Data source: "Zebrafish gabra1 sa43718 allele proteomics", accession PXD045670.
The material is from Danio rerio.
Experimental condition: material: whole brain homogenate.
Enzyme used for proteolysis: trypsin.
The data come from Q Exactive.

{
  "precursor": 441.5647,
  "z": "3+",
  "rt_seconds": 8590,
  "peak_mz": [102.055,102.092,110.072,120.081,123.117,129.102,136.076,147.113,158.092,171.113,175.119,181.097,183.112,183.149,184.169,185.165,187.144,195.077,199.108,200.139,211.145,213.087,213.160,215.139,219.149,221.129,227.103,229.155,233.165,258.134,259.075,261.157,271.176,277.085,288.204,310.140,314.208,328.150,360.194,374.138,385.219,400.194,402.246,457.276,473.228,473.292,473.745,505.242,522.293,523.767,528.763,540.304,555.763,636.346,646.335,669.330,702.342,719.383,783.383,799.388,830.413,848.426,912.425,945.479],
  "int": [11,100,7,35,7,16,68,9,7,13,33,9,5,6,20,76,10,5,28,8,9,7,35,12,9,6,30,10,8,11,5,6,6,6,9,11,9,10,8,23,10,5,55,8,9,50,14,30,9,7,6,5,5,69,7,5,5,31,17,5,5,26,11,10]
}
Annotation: {"y1": 175.119, "y2": 288.204, "y3": 402.246, "y5": 636.346, "y6": 783.383, "y7": 912.425, "y8++": 505.242, "y9++": 555.763, "b2": 213.160, "b3": 314.208, "b5": 540.304, "y1-NH3": 158.092, "y2-NH3": 271.176, "y3-NH3": 385.219, "y6-CH4SO": 719.383, "y7-CH4SO": 848.426, "y8-CH4SO": 945.479, "y9-CH4SO++": 523.767, "b5-H2O": 522.293, "b6-H2O": 669.330, "a2": 185.165, "internal-TP-CO": 171.113, "internal-TP-H2O": 181.097, "internal-LT-CO": 187.144, "internal-TP": 199.108, "internal-LT": 215.139, "internal-PE": 227.103, "internal-EM[+15.9949]-H2O": 259.075, "internal-EM[+15.9949]": 277.085, "internal-TPE-H2O": 310.140, "internal-TPE": 328.150, "internal-PEM[+15.9949]": 374.138, "imm E": 102.055, "imm Y": 136.076}
Candidate sequences:
1) VLTPEM[+15.9949]YANLR (0.99)
Molecular formula: C58H95N15O18S
Calculated mass: 1321.6700 Da
Precursor mass error: +1.7 ppm
Explained intensity: 63%
Cleavages seen: 8 of 10
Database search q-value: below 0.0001
From protein: creatine kinase (ckbb, Q8AY63)
Location: 33-43
Organism: Danio rerio
Precursor neutral mass: 1321.672 Da
Order not shown by the fragments: V1-L2, Y7-A8